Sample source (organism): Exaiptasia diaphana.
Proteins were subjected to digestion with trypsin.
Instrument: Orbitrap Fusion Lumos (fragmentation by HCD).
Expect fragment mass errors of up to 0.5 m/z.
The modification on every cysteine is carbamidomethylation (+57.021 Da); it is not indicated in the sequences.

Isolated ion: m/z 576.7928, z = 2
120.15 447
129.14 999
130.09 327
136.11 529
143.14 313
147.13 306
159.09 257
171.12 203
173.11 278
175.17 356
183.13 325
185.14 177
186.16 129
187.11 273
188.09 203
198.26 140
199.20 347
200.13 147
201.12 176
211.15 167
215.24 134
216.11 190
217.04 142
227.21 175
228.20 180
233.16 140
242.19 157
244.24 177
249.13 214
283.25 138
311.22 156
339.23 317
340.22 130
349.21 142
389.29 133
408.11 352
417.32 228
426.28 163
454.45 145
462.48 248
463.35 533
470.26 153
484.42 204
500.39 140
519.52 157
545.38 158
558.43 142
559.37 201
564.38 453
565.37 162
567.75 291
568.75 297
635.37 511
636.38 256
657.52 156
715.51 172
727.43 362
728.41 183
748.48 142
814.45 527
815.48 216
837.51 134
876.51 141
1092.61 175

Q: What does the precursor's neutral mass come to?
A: Evaluating 2 × (m/z − 1.00728) gives 1151.571 Da.

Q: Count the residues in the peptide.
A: It contains 9 residues.

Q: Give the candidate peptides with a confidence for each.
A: (pyro)-QVQSYFNKR
Chance of being right: 99%

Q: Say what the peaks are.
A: 120.15 imm. F; 136.11 imm. Y; 175.17 y1; 183.13 a2; 211.15 b2; 311.22 a3; 339.23 b3; 417.32 y3; 426.28 b4; 564.38 y4; 565.37 y4 M+1; 567.75 precursor-18^2; 727.43 y5; 728.41 y5 M+1; 814.45 y6; 815.48 y6 M+1

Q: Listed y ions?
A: y1, y3, y4, y5 and y6.

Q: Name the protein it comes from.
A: Copine-3 (A0A913XKY5), residues 508 to 516; the same sequence is also encoded elsewhere (other genes: 1).

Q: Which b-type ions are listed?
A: b2, b3 and b4.

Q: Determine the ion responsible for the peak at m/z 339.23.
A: mz=339.23; ion=b3; description=the first 3 residues (QVQ), charge 1+